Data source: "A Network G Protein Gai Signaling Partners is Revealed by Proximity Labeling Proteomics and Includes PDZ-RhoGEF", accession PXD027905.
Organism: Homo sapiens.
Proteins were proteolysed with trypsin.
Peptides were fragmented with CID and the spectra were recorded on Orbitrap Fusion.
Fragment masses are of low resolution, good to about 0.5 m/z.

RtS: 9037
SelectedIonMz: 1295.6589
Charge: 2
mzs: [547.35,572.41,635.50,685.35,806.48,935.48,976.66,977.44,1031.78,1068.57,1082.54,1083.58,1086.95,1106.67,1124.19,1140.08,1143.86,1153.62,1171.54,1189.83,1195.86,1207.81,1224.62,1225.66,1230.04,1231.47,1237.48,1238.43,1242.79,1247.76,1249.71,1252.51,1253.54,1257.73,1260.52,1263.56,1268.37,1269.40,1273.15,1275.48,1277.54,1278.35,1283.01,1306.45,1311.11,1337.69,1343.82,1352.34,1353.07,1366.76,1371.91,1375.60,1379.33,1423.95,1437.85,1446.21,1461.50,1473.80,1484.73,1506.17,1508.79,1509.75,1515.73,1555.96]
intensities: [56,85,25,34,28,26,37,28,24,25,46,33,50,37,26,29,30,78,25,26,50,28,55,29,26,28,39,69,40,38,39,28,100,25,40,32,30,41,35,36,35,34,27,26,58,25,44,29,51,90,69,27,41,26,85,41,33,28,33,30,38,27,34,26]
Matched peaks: y3 at 547.35, y6 at 806.48, y7 at 935.48, y8 at 1082.54, y9 at 1153.62, y10 at 1224.62, y11 at 1337.69, y12 at 1484.73, b4 at 572.41, b5 at 685.35, b8 at 1106.67, b9 at 1253.54, b10 at 1366.76, b11 at 1437.85, b12 at 1508.79, y8 13C at 1083.58, b12 13C at 1509.75
Top hit: [TMT6plex]-AAAEIYEEFLAAFEGSDGNK[TMT6plex]
Conf.: 99%
Close rivals: none
Chemical formula: C111[13C]8H178N24[15N]2O38
Calculated mass: 2589.3004 Da
Precursor mass error: +1.1 ppm
Intensity explained: 35%
Bonds covered: 10 of 19
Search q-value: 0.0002
From protein: U2 snRNP-associated SURP motif-containing protein (U2SURP, O15042)
Protein positions: 112-131
Species: Homo sapiens
Stretches of unproven order: A1-E4, Y6-E8, G15-D17, G18-K20